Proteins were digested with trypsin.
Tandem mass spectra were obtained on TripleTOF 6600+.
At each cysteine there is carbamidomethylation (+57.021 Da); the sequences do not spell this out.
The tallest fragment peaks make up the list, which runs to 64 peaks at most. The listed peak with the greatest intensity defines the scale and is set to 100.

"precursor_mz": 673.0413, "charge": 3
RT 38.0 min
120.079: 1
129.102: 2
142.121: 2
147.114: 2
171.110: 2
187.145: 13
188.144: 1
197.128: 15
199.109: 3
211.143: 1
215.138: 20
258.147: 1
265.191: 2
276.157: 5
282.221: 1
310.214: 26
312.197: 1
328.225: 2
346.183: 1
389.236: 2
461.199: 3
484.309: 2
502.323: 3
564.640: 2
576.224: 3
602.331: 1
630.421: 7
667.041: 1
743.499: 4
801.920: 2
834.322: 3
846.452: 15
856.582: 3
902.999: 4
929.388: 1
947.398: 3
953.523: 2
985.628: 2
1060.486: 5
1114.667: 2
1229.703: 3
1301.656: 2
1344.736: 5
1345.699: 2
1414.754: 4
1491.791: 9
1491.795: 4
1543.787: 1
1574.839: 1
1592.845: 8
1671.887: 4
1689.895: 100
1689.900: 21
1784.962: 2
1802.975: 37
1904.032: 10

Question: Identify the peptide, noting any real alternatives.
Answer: ITLPTFDDEELIKLIEK - 99%

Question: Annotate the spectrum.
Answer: imm(F) (120.08) | y1-H2O (129.10) | y1 (147.11) | a2 (187.15) | b2-H2O (197.13) | internal-PT (199.11) | internal-LP (211.14) | b2 (215.14) | y2-H2O (258.15) | y2 (276.16) | b3-H2O (310.21) | b3 (328.23) | y3 (389.24) | y4-H2O (484.31) | y4 (502.32) | y5 (630.42) | prec-H2O 3+ (667.04) | y6 (743.50) | y7 (856.58) | y8 (985.63) | y9 (1114.67) | y10 (1229.70) | y11 (1344.74) | y12 (1491.80) | y13-H2O (1574.84) | y13 (1592.85) | y14-H2O (1671.89) | y14 (1689.90) | y15-H2O (1784.96) | y15 (1802.98) | y16 (1904.03)